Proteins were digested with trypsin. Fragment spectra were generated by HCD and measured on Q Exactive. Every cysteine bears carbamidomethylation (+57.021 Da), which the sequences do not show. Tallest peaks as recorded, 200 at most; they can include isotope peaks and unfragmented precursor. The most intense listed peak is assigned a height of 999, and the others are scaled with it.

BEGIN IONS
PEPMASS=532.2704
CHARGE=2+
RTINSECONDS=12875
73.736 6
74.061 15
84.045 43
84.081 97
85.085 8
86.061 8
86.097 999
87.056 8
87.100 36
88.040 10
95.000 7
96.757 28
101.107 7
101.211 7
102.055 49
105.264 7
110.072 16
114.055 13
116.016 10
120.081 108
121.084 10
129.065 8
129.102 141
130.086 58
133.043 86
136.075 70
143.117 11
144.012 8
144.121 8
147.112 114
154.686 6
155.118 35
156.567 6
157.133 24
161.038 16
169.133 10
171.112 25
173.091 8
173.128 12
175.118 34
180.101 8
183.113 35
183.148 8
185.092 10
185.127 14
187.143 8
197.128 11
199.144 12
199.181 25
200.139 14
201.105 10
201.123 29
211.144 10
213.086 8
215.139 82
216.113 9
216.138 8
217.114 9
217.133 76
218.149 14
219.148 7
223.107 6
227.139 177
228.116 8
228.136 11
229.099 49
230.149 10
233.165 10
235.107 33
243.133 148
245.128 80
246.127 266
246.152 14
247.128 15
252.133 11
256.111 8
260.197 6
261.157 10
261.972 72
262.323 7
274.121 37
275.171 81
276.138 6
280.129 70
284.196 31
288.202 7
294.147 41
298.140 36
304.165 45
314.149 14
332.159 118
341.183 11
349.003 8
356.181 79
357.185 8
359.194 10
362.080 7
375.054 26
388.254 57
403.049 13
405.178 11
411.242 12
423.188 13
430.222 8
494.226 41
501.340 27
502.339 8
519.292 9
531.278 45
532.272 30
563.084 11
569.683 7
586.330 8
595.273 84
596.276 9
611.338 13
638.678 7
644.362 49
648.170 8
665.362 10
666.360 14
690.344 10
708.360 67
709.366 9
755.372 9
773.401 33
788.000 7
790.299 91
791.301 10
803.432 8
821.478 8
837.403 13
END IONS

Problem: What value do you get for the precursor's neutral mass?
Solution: 1062.526 Da, obtained as 2 × (m/z − 1.00728).

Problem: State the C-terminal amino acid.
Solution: That is lysine (K).

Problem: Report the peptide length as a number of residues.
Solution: A total of 9 residues.

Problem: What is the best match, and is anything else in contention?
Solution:
#1 [Acetyl]-ALELTAEM[Oxidation]K, high, 99%

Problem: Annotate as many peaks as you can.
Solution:
74.06 immonium T
84.05 immonium E-H2O
84.08 immonium K-NH3
85.09 immonium K-NH3 M+1
86.06 a1
86.10 immonium L/I
87.10 immonium L/I M+1
101.11 immonium K
102.06 immonium E
114.06 b1
129.10 y1-H2O
130.09 y1-NH3
147.11 y1
173.09 internal TA
187.14 internal LT-CO
197.13 internal LT-H2O
199.14 a2
215.14 internal LT
227.14 b2
230.15 y2-CH4SO
243.13 internal LE
276.14 y2-H2O
294.15 y2
298.14 y5++
356.18 b3
357.19 b3 M+1
359.19 y3-CH4SO
405.18 y3-H2O
423.19 y3
494.23 y4
531.28 y5-CH4SO
532.27 p++
595.27 y5
596.28 y5 M+1
644.36 y6-CH4SO
690.34 y6-H2O
708.36 y6
709.37 y6 M+1
773.40 y7-CH4SO
837.40 y7